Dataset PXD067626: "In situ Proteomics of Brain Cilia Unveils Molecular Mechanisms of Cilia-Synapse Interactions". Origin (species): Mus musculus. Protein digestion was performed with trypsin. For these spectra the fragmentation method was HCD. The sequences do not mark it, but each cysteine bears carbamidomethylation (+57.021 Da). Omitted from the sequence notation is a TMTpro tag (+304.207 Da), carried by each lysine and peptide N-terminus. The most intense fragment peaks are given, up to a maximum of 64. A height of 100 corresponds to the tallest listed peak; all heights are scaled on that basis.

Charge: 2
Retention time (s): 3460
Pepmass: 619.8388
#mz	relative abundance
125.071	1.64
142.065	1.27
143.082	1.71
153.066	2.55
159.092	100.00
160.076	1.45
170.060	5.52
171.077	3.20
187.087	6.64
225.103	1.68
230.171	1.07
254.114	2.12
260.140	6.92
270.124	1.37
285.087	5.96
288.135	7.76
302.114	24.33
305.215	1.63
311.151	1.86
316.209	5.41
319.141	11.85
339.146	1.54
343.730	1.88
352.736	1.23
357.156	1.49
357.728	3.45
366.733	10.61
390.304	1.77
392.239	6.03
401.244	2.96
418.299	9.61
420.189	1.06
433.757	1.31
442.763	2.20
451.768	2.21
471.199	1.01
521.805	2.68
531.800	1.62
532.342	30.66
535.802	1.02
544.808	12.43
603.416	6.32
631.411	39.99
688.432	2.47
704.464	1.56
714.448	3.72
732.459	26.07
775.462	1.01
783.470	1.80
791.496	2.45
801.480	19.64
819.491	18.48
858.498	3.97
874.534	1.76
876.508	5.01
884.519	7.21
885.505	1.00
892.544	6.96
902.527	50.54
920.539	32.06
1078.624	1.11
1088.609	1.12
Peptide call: LNVTSTWN [confident]
PTMs: only the fixed ones | Calculated monoisotopic mass: 1237.6627 Da | Explained intensity: 77% | Backbone bonds with an ion: 6 of 7 | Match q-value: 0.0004 | From protein: Propionyl-CoA carboxylase alpha chain, mitochondrial (Pcca, Q91ZA3) | Location: 586-593 | Protein's organism: Mus musculus | Order not shown by the fragments: W7-N8
Peak annotations: y2 = 319.141, y3 = 420.189, b1 = 418.299, b2 = 532.342, b3 = 631.411, b4 = 732.459, b5 = 819.491, b6 = 920.539, y2-NH3 = 302.114, b4-H2O = 714.448, b5-H2O = 801.480, b6-H2O = 902.527, b7-H2O = 1088.609, a1 = 390.304, a3 = 603.416, a4 = 704.464, a5 = 791.496, a6 = 892.544, int TW-CO = 260.140, int TW-H2O = 270.124, int TW = 288.135, immonium W = 159.092, intact tag = 305.215